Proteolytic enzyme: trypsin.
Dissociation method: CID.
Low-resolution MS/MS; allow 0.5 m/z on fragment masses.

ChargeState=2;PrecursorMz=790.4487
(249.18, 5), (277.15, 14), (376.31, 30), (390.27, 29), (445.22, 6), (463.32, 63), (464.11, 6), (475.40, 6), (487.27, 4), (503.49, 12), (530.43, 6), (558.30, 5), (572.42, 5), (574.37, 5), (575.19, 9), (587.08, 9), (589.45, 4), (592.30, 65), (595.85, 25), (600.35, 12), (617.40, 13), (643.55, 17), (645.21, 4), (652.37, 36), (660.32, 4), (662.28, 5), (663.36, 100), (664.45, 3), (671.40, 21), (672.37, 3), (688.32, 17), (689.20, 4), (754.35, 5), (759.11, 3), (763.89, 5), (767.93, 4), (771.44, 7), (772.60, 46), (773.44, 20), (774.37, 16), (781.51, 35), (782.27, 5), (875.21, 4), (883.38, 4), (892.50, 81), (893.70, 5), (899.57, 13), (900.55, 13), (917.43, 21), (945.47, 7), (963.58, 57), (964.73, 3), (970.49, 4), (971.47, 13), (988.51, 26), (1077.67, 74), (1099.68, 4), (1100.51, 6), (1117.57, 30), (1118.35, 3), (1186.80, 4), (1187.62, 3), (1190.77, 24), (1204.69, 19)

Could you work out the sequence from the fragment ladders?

With a charge of 2+, the precursor at m/z 790.4487 amounts to 1578.883 Da as a neutral molecule.

y ladder from the C-terminus, baseline water + proton = 19.018:
y1 376.31: +357.29 = K(+229.16)
y2 463.32: +87.01 = S
y3 592.30: +128.98 = E
y4 663.36: +71.06 = A
y6 892.50: +229.14 = a gap that may be D + N, or Q + T (this step gives no order)
y7 963.58: +71.08 = A
y8 1077.67: +114.09 = N
y9 1190.77: +113.10 = L/I
MH+ - last y ion: 389.12 = a gap, not read here

b series, N-terminal residue first, counted from a proton (1.007):
b2 277.15: +276.14 = a gap that may be E + F, or E + M(+15.99), or L/I + Y (this step gives no order)
b3 390.27: +113.12 = L/I
b4 503.49: +113.22 = L/I
b5 617.40: +113.91 = N
b6 688.32: +70.92 = A
b8 917.43: +229.11 = a gap that may be D + N, or Q + T (this step gives no order)
b9 988.51: +71.08 = A
b10 1117.57: +129.06 = E
b11 1204.69: +87.12 = S
MH+ - H2O - last b ion: 357.19 = K(+229.16)

These steps get as far as [276.14 Da]LLNA[229.11 Da]AESK[TMT6plex], leaving the gaps open. L stands for leucine or isoleucine, which have the same mass.

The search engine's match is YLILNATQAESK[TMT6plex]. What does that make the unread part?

Gap 276.14 -> YL (276.147)
Gap 229.11 -> TQ (229.106)
The peptide's calculated mass is 1578.882 Da.

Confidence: 99%
Assignments:
376.31	y1 +K[TMT6plex]
463.32	y2 +S
592.30	y3 +E
663.36	y4 +A
892.50	y6 +TQ
963.58	y7 +A
1077.67	y8 +N
1190.77	y9 +L
595.85	y9^2
652.37	y10^2 +I
277.15	b2 +YL
390.27	b3 +I
503.49	b4 +L
617.40	b5 +N
688.32	b6 +A
917.43	b8 +TQ
988.51	b9 +A
1117.57	b10 +E
1204.69	b11 +S
445.22	y2-H2O
574.37	y3-H2O
945.47	y7-H2O
587.08	y9-H2O^2
643.55	y10-H2O^2
600.35	b5-NH3
671.40	b6-NH3
771.44	b7-H2O
899.57	b8-H2O
970.49	b9-H2O
971.47	b9-NH3
1099.68	b10-H2O
1100.51	b10-NH3
249.18	a2
475.40	a4
589.45	a5
781.51	precursor-H2O^2
664.45	y4 isotope
672.37	b6-NH3 isotope
689.20	b6 isotope
964.73	y7 isotope